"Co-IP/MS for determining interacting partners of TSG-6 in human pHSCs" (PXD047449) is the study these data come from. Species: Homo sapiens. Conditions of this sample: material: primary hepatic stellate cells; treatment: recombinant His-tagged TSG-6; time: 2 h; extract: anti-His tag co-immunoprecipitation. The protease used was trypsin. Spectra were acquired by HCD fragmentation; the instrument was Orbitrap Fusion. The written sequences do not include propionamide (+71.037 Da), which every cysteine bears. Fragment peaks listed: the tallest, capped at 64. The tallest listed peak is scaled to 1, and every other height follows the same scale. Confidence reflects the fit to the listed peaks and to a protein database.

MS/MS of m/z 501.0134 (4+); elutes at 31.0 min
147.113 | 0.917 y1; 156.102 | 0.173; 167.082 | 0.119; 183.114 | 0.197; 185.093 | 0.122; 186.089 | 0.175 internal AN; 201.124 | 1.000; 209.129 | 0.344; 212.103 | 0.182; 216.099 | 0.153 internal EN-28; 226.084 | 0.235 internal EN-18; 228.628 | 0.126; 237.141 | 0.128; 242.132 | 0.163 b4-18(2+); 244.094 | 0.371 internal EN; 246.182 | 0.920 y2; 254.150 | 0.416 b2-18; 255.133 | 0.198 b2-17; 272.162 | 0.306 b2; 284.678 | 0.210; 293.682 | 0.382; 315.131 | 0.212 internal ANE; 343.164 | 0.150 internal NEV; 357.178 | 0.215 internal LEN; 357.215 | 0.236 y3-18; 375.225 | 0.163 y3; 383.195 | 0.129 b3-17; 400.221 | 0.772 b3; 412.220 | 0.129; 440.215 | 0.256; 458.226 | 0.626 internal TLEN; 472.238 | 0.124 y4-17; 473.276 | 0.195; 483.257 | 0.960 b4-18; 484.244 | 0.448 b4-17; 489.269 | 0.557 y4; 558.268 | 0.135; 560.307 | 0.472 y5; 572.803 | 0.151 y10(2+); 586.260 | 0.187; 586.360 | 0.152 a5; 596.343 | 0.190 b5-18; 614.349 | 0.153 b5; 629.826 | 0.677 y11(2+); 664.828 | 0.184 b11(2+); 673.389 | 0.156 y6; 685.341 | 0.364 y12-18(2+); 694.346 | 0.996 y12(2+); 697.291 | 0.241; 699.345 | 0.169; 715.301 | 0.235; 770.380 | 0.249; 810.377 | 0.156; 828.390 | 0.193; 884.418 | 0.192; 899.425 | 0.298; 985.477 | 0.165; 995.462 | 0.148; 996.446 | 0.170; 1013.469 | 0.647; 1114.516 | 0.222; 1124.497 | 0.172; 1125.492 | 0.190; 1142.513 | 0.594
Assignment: AK[Lactyl]QTLENERGELANEVK
Estimated confidence: medium, 75%